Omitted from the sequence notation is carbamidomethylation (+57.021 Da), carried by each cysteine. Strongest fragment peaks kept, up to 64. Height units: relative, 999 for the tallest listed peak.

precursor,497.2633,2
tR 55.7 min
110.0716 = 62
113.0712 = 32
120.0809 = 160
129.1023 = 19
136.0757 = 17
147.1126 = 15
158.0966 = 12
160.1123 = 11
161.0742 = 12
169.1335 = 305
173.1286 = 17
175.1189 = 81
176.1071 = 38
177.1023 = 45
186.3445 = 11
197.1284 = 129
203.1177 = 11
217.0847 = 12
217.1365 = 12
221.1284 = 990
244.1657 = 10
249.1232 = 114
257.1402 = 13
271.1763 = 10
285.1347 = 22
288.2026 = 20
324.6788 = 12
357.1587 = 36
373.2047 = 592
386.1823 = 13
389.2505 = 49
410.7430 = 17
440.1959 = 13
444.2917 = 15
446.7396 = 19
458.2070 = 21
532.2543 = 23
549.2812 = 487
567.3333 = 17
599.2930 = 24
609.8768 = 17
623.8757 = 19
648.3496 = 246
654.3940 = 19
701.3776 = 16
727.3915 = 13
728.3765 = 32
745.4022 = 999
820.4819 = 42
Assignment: TFPVCTIR - 0.99
Mods: only the fixed ones; Monoisotopic mass: 992.5113 Da; Precursor mass error: +0.7 ppm; Cleavages seen: 7 of 7; From protein: Ubiquitin-activating enzyme E1-like (A0A0F7SG24); Taxon: Phaffia rhodozyma; Observed mass: 992.512 Da
Fragment ions: {"y6": 745.40, "a2": 221.13, "y6++": 373.20, "y4": 549.28, "PV-CO internal": 169.13, "y5": 648.35, "imm(F)": 120.08, "PV internal": 197.13, "b2": 249.12, "y1": 175.12, "y3": 389.25, "PVC internal": 357.16, "y6-NH3": 728.38, "y4-NH3": 532.25, "PVCT internal": 458.21, "y2": 288.20, "y7++": 446.74, "y6-H2O": 727.39, "y5++": 324.68, "y2-NH3": 271.18}

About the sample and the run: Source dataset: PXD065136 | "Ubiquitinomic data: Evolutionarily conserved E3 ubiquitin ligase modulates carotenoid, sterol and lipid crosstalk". The sample analysed here came from Phaffia rhodozyma. The peptides come from proteins digested with trypsin. Measured on Q Exactive HF-X (HCD).